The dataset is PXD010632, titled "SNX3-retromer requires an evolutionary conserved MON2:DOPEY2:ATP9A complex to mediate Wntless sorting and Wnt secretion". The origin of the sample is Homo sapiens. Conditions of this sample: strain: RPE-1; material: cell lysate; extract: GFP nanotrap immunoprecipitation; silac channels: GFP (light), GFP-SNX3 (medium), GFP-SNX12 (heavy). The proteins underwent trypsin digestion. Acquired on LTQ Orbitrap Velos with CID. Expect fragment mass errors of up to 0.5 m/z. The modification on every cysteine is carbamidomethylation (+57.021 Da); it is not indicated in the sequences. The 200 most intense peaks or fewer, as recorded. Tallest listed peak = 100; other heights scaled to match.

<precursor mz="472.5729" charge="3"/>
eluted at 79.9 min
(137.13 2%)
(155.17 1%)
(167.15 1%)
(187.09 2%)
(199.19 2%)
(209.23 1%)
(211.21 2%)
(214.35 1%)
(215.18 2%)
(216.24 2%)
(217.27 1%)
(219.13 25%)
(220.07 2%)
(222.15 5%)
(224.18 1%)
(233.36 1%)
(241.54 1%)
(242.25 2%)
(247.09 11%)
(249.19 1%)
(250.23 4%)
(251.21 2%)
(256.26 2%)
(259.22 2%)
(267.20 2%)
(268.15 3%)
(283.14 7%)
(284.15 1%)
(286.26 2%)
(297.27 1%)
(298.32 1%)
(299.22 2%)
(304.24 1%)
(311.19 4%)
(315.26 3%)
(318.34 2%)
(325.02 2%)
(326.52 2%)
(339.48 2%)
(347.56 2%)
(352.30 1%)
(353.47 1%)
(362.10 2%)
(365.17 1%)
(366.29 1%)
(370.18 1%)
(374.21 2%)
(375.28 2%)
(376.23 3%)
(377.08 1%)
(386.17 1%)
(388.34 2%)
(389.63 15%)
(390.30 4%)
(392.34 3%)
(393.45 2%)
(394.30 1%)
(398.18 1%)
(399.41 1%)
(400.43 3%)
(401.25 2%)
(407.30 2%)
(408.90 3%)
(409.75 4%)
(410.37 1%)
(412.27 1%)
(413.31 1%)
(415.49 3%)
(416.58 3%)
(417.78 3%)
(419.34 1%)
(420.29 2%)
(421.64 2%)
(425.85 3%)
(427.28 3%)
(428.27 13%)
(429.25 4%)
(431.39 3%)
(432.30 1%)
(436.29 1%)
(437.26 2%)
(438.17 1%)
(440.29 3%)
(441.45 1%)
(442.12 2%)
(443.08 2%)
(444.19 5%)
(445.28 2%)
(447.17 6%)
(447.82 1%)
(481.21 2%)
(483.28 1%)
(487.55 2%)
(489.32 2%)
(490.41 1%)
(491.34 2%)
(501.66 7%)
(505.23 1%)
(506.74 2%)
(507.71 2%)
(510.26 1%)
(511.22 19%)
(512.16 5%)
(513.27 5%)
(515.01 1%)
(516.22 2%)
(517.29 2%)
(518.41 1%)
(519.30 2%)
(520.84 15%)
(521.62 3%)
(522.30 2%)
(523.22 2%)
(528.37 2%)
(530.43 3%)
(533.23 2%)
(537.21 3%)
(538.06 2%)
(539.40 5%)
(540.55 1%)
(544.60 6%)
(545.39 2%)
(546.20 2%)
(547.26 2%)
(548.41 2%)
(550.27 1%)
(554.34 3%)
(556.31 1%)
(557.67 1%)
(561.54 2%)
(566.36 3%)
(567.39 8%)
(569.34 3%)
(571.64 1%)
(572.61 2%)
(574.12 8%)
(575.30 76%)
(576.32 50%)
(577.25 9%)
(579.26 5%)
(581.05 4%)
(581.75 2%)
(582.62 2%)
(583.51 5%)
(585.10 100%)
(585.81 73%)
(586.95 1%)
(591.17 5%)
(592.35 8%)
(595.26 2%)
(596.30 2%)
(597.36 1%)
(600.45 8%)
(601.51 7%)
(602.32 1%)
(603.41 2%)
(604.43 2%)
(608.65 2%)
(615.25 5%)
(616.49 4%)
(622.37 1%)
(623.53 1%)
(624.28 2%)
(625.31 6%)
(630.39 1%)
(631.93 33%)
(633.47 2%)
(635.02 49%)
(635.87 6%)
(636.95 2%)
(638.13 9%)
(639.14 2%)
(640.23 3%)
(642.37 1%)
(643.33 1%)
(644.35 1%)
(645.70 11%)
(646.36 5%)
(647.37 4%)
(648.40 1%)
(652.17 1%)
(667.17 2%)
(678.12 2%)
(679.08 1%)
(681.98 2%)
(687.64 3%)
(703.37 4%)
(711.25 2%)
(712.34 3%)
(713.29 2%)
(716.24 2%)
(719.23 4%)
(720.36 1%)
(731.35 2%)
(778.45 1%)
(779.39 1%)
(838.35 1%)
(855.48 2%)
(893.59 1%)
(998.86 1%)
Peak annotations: a2 at 219.13, b2 at 247.09, y6^2 at 389.63, y4 at 511.22, y4 13C at 512.16, y8^2 at 520.84, y9^2 at 585.10, y10^2 at 635.02, b5 at 638.13, b5 13C at 639.14
Peptide call: FVEFDMK[Label:13C(6)15N(2)]PVCK[Label:13C(6)15N(2)]
Certainty: secure, 99%
PTMs: a heavy SILAC label on K7 and a heavy SILAC label on K11 | Chemical formula: C52[13C]12H98N10[15N]4O17S2 | Monoisotopic mass: 1414.6960 Da | Intensity explained: 26% | Cleavages seen: 5 of 10 | Neutral mass: 1414.697 Da